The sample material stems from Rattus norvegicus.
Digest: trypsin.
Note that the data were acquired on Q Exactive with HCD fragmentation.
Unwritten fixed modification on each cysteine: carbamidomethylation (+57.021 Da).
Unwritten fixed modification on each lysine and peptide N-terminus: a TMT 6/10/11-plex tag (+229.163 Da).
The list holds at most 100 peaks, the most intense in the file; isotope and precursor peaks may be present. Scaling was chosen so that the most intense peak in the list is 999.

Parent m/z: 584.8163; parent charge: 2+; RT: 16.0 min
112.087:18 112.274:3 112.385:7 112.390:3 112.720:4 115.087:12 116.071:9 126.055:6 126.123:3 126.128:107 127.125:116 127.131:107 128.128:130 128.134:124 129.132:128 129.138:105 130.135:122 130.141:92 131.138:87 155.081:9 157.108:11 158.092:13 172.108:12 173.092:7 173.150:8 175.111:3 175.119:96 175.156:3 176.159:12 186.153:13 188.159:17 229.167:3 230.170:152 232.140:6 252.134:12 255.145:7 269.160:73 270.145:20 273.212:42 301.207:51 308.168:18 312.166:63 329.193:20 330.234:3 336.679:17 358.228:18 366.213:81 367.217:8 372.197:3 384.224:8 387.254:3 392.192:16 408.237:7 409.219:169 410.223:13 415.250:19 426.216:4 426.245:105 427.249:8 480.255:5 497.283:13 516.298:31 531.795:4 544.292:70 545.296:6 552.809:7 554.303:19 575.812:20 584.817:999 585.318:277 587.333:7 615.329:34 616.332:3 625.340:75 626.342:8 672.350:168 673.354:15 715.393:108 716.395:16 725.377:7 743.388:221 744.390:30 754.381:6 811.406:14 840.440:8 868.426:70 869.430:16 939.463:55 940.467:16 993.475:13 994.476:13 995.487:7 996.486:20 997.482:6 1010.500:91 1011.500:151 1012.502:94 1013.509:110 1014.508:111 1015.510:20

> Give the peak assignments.
175.119 → y1 +R
232.140 → y2 +G
329.193 → y3 +P
426.245 → y4 +P
497.283 → y5 +A
554.303 → y6 +G
625.340 → y7 +A
754.381 → y8 +E
811.406 → y9 +G
868.426 → y10 +G
301.207 → b1 +A
358.228 → b2 +G
415.250 → b3 +G
544.292 → b4 +E
615.329 → b5 +A
672.350 → b6 +G
743.388 → b7 +A
840.440 → b8 +P
157.108 → y1-18
158.092 → y1-17
312.166 → y3-17
408.237 → y4-18
409.219 → y4-17
480.255 → y5-17
725.377 → b7-18
273.212 → a1
330.234 → a2
387.254 → a3
516.298 → a4
587.333 → a5
715.393 → a7
575.812 → parent-18(2+)
584.817 → parent(2+)
155.081 → int. PG
252.134 → int. PPG
112.087 → imm. R-17
230.170 → whole tag
126.123 → tag reporter
126.128 → tag reporter
127.125 → tag reporter
127.131 → tag reporter
128.128 → tag reporter
128.134 → tag reporter
129.132 → tag reporter
129.138 → tag reporter
130.135 → tag reporter
130.141 → tag reporter
131.138 → tag reporter
410.223 → y4-17 13C
427.249 → y4 13C
545.296 → b4 13C
585.318 → parent(2+) 13C
616.332 → b5 13C
626.342 → y7 13C
673.354 → b6 13C
716.395 → a7 13C
744.390 → b7 13C
869.430 → y10 13C

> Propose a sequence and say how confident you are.
AGGEAGAPPGR
How sure: 0.99

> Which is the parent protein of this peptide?
Proton-coupled zinc antiporter SLC30A1 (Slc30a1, Q62720), residues 167 to 177.

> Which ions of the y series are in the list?
y1, y2, y3, y4, y5, y6, y7, y8, y9 and y10.

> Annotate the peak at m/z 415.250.
That's b3 at m/z 415.250, in other words the first 3 residues (AGG), charge 1+.

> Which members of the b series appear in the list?
b1, b2, b3, b4, b5, b6, b7 and b8.